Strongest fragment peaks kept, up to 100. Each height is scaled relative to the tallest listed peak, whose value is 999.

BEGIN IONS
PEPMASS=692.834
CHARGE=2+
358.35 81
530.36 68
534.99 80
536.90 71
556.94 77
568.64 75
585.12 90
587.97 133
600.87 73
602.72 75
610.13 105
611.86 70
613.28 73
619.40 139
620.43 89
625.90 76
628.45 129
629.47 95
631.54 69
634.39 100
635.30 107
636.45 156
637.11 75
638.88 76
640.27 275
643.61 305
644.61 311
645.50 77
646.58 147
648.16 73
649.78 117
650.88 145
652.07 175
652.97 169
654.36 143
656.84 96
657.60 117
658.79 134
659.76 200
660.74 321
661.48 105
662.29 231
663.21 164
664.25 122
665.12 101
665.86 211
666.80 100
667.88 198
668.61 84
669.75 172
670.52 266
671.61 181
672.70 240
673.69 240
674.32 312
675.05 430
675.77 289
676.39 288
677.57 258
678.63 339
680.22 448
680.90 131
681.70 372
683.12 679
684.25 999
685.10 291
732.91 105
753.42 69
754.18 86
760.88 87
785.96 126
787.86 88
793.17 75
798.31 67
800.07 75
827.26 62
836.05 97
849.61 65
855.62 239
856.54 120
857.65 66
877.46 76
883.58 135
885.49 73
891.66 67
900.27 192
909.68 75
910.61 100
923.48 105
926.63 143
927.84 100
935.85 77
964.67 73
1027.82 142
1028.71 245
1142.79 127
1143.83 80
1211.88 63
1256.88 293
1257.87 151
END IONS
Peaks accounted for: y7 926.63 | b3 +KND 358.35 | b5 +TA 530.36 | b6-NH3 676.39 | prec-H2O++ 684.25
Likeliest peptide: KNDTAYQNFQR - 0.98
PTMs: none
Share of listed intensity explained: 10%
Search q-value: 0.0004
Source protein: pyruvate decarboxylase (SELMODRAFT_160305, D8T1Z8)
Location: 347-357
Observed mass: 1383.653 Da
Order not fixed by the main ion series: K1-D3, Y6-R11

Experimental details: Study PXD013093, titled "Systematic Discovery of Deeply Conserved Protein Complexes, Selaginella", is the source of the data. Taxonomy: Selaginella moellendorffii. Experimental condition: run type: fraction series; material: green tissue; extract: native protein extract, size exclusion chromatography; fraction: SEC fraction 05. The sample was digested using trypsin. Spectra from Orbitrap Fusion Lumos. Fragment m/z values are accurate only to about 0.5.